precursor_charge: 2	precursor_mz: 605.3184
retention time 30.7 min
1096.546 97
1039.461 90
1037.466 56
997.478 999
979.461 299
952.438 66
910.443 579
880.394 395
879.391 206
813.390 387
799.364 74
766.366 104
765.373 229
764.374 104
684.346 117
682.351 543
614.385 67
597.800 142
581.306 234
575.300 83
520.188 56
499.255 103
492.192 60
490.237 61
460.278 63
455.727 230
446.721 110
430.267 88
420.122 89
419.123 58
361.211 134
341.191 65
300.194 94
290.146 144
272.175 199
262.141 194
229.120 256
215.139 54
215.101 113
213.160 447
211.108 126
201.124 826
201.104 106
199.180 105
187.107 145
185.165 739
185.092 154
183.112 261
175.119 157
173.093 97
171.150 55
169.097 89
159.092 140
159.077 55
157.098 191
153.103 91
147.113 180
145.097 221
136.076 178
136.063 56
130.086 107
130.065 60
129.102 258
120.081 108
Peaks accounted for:
136.076	immonium Y
157.098	SP-CO internal
159.077	TG internal
169.097	VS-H2O internal
175.119	y1
185.092	SP internal
185.165	a2
187.107	VS internal
213.160	b2
300.194	b3
446.721	y8-H2O++
455.727	y8++
490.237	y9-H2O++
581.306	y5
682.351	y6
813.390	y7
910.443	y8
979.461	y9-H2O
997.478	y9
1096.546	y10
Putative peptide: IVSPMTGYVSR (prob. 99%)
Elemental formula: C53H88N14O16S | Theoretical neutral mass: 1208.6223 Da | Error: -0.1 ppm | Intensity explained: 48% | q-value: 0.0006 | From protein: Multidrug export protein EmrA (emrA, A0A9Q7EE64) | Location: 218-228 | Protein's organism: Escherichia coli | Neutral mass: 1208.622 Da

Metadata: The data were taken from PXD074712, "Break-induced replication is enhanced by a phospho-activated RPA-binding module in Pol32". Organisms in this study: Escherichia coli and Saccharomyces cerevisiae. Trx-Pol32 RBM kinase reactions were reduced with TCEP, alkylated with iodoacetamide, desalted, digested with trypsin, cleaned up on C18, with optional TiO2 phosphopeptide enrichment. nanoLC on PepMap Neo C18, Orbitrap Exploris 480 with FAIMS, DDA HCD. Sample details: material: recombinant Trx-Pol32 RBM (aa 248-264) fusion protein expressed in E. coli; treatment: in vitro kinase reaction with TAP-tagged Cdc7. The digesting enzyme was trypsin. Note that the data were acquired on Orbitrap Exploris 480 with HCD fragmentation.